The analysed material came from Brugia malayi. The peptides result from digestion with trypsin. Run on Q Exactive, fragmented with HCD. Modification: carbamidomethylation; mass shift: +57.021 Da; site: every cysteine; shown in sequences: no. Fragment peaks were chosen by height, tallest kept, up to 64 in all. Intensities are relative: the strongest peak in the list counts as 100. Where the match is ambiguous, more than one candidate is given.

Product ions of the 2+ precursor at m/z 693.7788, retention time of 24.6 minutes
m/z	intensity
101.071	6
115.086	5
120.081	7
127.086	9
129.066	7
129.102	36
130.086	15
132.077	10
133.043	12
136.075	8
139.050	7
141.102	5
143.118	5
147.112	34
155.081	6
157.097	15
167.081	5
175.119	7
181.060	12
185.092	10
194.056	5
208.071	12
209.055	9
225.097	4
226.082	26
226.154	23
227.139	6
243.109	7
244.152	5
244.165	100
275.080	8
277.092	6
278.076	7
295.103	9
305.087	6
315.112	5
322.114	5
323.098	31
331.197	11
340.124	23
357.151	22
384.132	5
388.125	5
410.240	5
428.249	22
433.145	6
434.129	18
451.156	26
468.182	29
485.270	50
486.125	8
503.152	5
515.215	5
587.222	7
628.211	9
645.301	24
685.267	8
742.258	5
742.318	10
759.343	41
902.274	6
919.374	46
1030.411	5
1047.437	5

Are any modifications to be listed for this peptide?
Yes, namely cyclisation to pyroglutamate on the N-terminus.

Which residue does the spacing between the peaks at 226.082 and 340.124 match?
It works out to 114.042, which fits asparagine (N) (residue mass 114.043).

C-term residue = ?
Residue: lysine (K).

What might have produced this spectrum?
[Gln->pyro-Glu]-QNNQCNCGPSPK, probability 99%

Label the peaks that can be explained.
101.071 → immonium Q
127.086 → int GP-CO
129.102 → y1-H2O+
130.086 → y1-NH3+
133.043 → immonium C(cam)
147.112 → y1+
155.081 → int GP
157.097 → int PS-CO
167.081 → int PS-H2O
185.092 → int PS
208.071 → b2-H2O+
209.055 → b2-NH3+
226.082 → b2+
226.154 → y2-H2O+
227.139 → y2-NH3+
243.109 → int NQ
244.165 → y2+
275.080 → int CN
315.112 → int CGP
322.114 → b3-H2O+
323.098 → b3-NH3+
331.197 → y3+
340.124 → b3+
357.151 → int NNQ
410.240 → y4-H2O+
428.249 → y4+
451.156 → b4-NH3+
468.182 → b4+
485.270 → y5+
515.215 → y9-H2O++
628.211 → b5+
645.301 → y6+
685.267 → parent-NH3++
742.258 → b6+
742.318 → y7-NH3+
759.343 → y7+
919.374 → y8+
1030.411 → y9-NH3+
1047.437 → y9+

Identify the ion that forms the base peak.
Ion y2+ is the peak at m/z 244.165: the last 2 residues (PK), charge 1+.

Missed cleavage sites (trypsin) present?
No site was missed.